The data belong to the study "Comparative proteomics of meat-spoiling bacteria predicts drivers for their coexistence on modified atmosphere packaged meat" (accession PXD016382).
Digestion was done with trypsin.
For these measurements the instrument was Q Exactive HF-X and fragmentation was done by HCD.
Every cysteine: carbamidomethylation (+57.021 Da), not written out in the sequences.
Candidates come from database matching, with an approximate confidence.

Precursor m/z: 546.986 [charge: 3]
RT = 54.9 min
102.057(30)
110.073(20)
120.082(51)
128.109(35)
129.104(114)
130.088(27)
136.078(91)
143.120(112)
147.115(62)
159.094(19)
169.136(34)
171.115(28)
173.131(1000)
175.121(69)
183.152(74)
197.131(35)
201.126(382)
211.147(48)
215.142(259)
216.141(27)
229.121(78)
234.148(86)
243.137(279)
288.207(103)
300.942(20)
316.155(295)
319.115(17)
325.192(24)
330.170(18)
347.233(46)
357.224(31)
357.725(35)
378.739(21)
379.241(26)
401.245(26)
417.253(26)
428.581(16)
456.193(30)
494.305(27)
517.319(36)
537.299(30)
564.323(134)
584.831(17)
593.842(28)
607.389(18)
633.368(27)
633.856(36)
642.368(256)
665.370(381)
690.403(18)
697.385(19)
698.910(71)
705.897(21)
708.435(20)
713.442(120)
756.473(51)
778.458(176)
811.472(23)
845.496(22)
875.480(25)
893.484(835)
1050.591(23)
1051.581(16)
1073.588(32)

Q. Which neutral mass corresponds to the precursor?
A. It comes to 1637.936 Da, via (m/z − 1.00728) × 3.

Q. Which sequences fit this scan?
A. LELPLNNHTLFLSK
Match probability: 0.99
Competing matches: n/a

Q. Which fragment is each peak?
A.
- immonium E, 102.057
- immonium H, 110.073
- immonium F, 120.082
- y1-H2O, 129.104
- y1-NH3, 130.088
- y1, 147.115
- a2, 215.142
- y2, 234.148
- b2, 243.137
- PLN internal, 325.192
- y3, 347.233
- y11(3+), 428.581
- y4, 494.305
- y9(2+), 537.299
- b10-H2O(2+), 564.323
- y10-H2O(2+), 584.831
- y10(2+), 593.842
- y5, 607.389
- y11-H2O(2+), 633.368
- y11-NH3(2+), 633.856
- y11(2+), 642.368
- y12-NH3(2+), 690.403
- y12(2+), 698.910
- y6, 708.435
- y7, 845.496
- y9, 1073.588
Probable second peptide in the scan: SIDITFEIR [z=2] - y1 175.121, b2 201.126, y2 288.207, b3 316.155, y3 417.253, y5 665.370, y6 778.458, y7 893.484